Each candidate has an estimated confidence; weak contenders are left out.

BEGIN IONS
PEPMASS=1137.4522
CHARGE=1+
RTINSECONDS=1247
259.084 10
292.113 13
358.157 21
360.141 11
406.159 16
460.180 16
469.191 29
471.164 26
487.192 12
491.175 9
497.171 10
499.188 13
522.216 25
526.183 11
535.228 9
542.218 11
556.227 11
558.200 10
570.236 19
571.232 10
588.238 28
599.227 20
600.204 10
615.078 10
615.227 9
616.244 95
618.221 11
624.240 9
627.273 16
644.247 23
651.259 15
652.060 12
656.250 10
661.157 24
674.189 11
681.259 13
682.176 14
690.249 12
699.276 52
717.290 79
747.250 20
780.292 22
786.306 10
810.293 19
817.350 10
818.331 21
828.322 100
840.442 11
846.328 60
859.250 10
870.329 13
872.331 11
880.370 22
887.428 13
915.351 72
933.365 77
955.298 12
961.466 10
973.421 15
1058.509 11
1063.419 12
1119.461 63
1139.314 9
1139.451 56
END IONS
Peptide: EEVEETESW (firm, 99%)
Modified residues: none | Theoretical neutral mass: 1136.4510 Da | Bond coverage: 7 of 8 | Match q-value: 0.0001 | Protein match: Lysine-specific demethylase 4C (KDM4C, Q9H3R0) | Residues: 605-613 | Organism: Homo sapiens | Measured neutral mass: 1136.445 Da
Ion assignments: 259.084 = b2+ | 358.157 = b3+ | 360.141 = int EET | 469.191 = b4-H2O+ | 487.192 = b4+ | 522.216 = y4+ | 588.238 = a5+ | 616.244 = b5+ | 651.259 = y5+ | 699.276 = b6-H2O+ | 717.290 = b6+ | 780.292 = y6+ | 818.331 = a7+ | 828.322 = b7-H2O+ | 846.328 = b7+ | 915.351 = b8-H2O+ | 933.365 = b8+ | 1119.461 = precursor-H2O+

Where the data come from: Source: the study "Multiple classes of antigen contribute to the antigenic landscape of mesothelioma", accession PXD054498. The origin of the sample is Homo sapiens. Recorded for this sample: material: pleural effusion cells; clinical group: epithelioid malignant pleural mesothelioma; extract: HLA class I peptides (W6/32 immunoprecipitation). Sample preparation did not include digestion with a protease. Instrument used: Bruker Daltonics timsTOF series.